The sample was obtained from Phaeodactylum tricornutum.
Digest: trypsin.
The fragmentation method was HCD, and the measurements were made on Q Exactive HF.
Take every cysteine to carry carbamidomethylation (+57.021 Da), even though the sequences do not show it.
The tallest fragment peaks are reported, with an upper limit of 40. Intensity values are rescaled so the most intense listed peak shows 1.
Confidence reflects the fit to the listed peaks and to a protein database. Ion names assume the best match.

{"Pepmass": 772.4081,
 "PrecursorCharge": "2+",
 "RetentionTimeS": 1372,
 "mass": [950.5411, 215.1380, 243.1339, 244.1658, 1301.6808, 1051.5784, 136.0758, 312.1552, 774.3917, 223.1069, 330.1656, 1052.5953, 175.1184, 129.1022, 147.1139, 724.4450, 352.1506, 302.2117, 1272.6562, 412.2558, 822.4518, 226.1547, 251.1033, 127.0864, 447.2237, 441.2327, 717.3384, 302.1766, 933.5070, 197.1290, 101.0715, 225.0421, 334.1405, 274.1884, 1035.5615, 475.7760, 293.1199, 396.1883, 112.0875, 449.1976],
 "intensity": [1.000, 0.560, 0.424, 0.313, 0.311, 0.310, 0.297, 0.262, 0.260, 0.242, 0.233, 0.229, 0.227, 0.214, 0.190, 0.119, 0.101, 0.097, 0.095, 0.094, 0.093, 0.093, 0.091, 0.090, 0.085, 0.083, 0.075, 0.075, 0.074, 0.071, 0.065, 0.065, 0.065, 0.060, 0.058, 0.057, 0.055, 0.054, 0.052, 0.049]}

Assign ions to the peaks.
Imm-R-NH3 112.0875
y1-H2O 129.1022
Imm-Y 136.0758
y1 147.1139
a2 215.1380
internal SY-CO 223.1069
y2-H2O 226.1547
b2 243.1339
y2 244.1658
internal SY 251.1033
b3-H2O 312.1552
b3 330.1656
internal SYT-H2O 334.1405
internal SYT 352.1506
y8 2+ 475.7760
y6 724.4450
y8-NH3 933.5070
y8 950.5411
y9 1051.5784
y11 1301.6808

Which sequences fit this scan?
LESYTPENRPLPK (prob. 99%)

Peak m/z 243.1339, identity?
The ion b2 gives the peak at m/z 243.1339; it corresponds to the first 2 residues (LE), charge 1+.